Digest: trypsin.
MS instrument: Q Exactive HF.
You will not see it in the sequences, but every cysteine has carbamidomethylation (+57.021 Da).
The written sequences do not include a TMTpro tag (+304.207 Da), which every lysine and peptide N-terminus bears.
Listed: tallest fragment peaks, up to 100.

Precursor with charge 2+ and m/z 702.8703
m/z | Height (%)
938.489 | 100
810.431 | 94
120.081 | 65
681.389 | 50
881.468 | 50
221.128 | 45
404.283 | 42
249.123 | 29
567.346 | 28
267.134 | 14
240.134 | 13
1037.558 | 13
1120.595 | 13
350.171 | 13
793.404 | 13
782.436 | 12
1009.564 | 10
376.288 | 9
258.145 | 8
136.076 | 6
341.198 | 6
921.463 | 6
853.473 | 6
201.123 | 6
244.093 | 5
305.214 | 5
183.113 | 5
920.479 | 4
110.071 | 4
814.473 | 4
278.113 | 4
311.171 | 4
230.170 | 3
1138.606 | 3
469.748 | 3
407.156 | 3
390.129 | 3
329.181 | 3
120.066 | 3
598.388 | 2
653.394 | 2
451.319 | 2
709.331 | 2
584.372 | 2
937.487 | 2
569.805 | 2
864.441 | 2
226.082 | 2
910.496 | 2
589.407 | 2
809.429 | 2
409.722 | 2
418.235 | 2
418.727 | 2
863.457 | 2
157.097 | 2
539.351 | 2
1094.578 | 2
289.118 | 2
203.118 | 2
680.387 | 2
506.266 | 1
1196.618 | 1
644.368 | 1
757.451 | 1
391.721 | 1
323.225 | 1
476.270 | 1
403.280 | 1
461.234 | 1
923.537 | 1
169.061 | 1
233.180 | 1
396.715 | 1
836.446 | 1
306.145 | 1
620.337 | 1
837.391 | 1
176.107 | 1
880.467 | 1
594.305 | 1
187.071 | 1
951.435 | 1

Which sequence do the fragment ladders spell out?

With m/z 702.8703 and charge 2+, the precursor has a neutral mass of 1403.726 Da.

b series, read from the N-terminus, starting from a proton (1.007):
b1 404.283: +403.276 = V with the terminal +304.21
b2 567.346: +163.063 = Y
b3 681.389: +114.043 = N
b4 810.431: +129.042 = E
b5 881.468: +71.037 = A
b6 938.489: +57.021 = G
b7 1037.558: +99.069 = V
b8 1138.606: +101.048 = T
From: last b ion; to: whole peptide (MH+ - H2O); difference: 248.12 = a mass that would fit F + T

Reading, N- to C-terminus: VYNEAGVT(248.12 Da) (unresolved stretches are given as masses).

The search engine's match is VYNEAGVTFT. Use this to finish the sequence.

- FT: calculated 248.116, observed 248.12
The peptide's calculated mass is 1403.726 Da.

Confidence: 99%
Annotated peaks: y1 (120.066) | y2 (267.134) | b1 (404.283) | b2 (567.346) | b3 (681.389) | b4 (810.431) | b5 (881.468) | b6 (938.489) | b7 (1037.558) | b8 (1138.606) | y2-H2O (249.123) | y3-H2O (350.171) | y5-H2O (506.266) | b4-NH3 (793.404) | b5-H2O (863.457) | b5-NH3 (864.441) | b6-H2O (920.479) | b6-NH3 (921.463) | b8-H2O (1120.595) | a1 (376.288) | a2 (539.351) | a3 (653.394) | a4 (782.436) | a5 (853.473) | a6 (910.496) | a7 (1009.564) | int GV (157.097) | int VT-H2O (183.113) | int VT (201.123) | int NE-H2O (226.082) | int GVT-H2O (240.134) | int NE (244.093) | int GVT (258.145) | int YN (278.113) | int AGVT (329.181) | int YNE (407.156) | imm F (120.081) | imm Y (136.076) | cleaved tag (305.214)